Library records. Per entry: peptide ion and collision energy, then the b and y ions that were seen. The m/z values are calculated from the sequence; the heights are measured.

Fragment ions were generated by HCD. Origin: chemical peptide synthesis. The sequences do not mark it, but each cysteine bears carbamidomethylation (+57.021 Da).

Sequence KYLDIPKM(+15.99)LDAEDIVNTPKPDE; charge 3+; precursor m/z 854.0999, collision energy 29
1442.665  5 (y(13))
1327.638  7 (y(12))
1256.600  12 (y(11))
1216.599  19 (y(21)^2)
1135.067  9 (y(20)^2)
1127.558  21 (y(10))
1078.525  7 (y(19)^2)
1021.012  7 (y(18)^2)
1012.531  16 (y(9))
988.506  12 (b(17)^2)
964.469  23 (y(17)^2)
937.982  7 (b(16)^2)
899.447  49 (y(8))
880.961  12 (b(15)^2)
858.508  9 (b(7))
831.426  23 (b(14)^2)
800.378  63 (y(7))
774.884  77 (b(13)^2)
717.371  12 (b(12)^2)
686.336  33 (y(6))
652.850  7 (b(11)^2)
633.361  86 (b(5))
617.331  21 (b(10)^2)
585.288  84 (y(5))
559.818  7 (b(9)^2)
520.277  30 (b(4))
488.235  14 (y(4))
405.250  16 (b(3))
360.140  100 (y(3))
292.166  19 (b(2))
263.087  5 (y(2))
148.060  14 (y(1))

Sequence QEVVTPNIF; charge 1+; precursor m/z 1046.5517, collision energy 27
881.473  12 (b(8))
789.451  2 (y(7))
768.389  3 (b(7))
690.382  3 (y(6))
591.314  32 (y(5))
557.293  20 (b(5))
490.266  100 (y(4))
456.245  14 (b(4))
393.213  4 (y(3))
357.177  23 (b(3))
279.170  2 (y(2))
258.108  13 (b(2))

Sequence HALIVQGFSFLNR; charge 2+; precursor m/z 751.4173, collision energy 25
1364.769  14 (y(12))
1293.731  77 (y(11))
1180.647  55 (y(10))
1067.563  97 (y(9))
968.495  60 (y(8))
953.520  5 (b(9))
866.488  8 (b(8))
840.436  46 (y(7))
783.415  4 (y(6))
719.420  12 (b(7))
662.398  25 (b(6))
636.346  13 (y(5))
549.314  5 (y(4))
534.340  39 (b(5))
435.271  57 (b(4))
402.246  3 (y(3))
322.187  56 (b(3))
289.162  4 (y(2))
209.103  100 (b(2))
175.119  4 (y(1))

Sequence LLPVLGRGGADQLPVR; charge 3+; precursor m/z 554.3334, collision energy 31
912.490  1 (y(9))
717.912  100 (y(14)^2)
669.386  25 (y(13)^2)
619.852  65 (y(12)^2)
612.383  7 (y(5))
563.310  11 (y(11)^2)
484.324  2 (y(4))
371.240  7 (y(3))
227.175  7 (b(2))
175.119  2 (y(1))

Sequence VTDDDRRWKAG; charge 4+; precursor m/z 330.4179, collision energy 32
617.352  2 (y(5))
559.771  100 (y(9)^2)
522.747  5 (b(8)^2)
502.257  44 (y(8)^2)
461.251  1 (y(4))
444.744  58 (y(7)^2)
407.199  7 (y(10)^3)
387.230  54 (y(6)^2)
373.516  6 (y(9)^3)
335.174  7 (y(8)^3)
296.831  11 (y(7)^3)
275.171  4 (y(3))
258.489  8 (y(6)^3)
201.123  2 (b(2))
147.076  12 (y(2))

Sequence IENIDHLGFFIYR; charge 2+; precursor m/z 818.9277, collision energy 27
1462.737  7 (b(12))
1394.722  17 (y(11))
1299.673  12 (b(11))
1280.679  10 (y(10))
1186.589  7 (b(10))
1167.595  74 (y(9))
1052.568  57 (y(8))
1039.521  9 (b(9))
915.509  50 (y(7))
892.452  8 (b(8))
835.431  38 (b(7))
802.425  100 (y(6))
762.386  45 (y(12)^2)
745.403  13 (y(5))
722.347  35 (b(6))
697.864  73 (y(11)^2)
640.843  14 (y(10)^2)
598.335  17 (y(4))
585.288  13 (b(5))
584.301  14 (y(9)^2)
526.787  24 (y(8)^2)
470.261  9 (b(4))
451.266  10 (y(3))
357.177  50 (b(3))
338.182  12 (y(2))
243.134  17 (b(2))
175.119  15 (y(1))

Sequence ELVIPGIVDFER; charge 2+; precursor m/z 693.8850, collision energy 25
1144.636  5 (y(10))
1045.568  10 (y(9))
932.484  100 (y(8))
835.431  3 (y(7))
665.325  3 (y(5))
523.287  8 (y(9)^2)
466.745  23 (y(8)^2)
455.286  9 (b(4))
451.230  1 (y(3))
342.202  43 (b(3))
243.134  16 (b(2))

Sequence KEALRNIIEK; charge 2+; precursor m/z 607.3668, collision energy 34
1085.631  87 (y(9))
1067.621  73 (b(9))
956.589  60 (y(8))
938.578  80 (b(8))
885.552  13 (y(7))
825.494  50 (b(7))
712.410  23 (b(6))
598.367  27 (b(5))
534.314  37 (b(9)^2)
478.798  10 (y(8)^2)
469.793  23 (b(8)^2)
413.251  40 (b(7)^2)
389.239  13 (y(3))
356.709  10 (b(6)^2)
276.155  47 (y(2))
258.145  80 (b(2))
147.113  100 (y(1))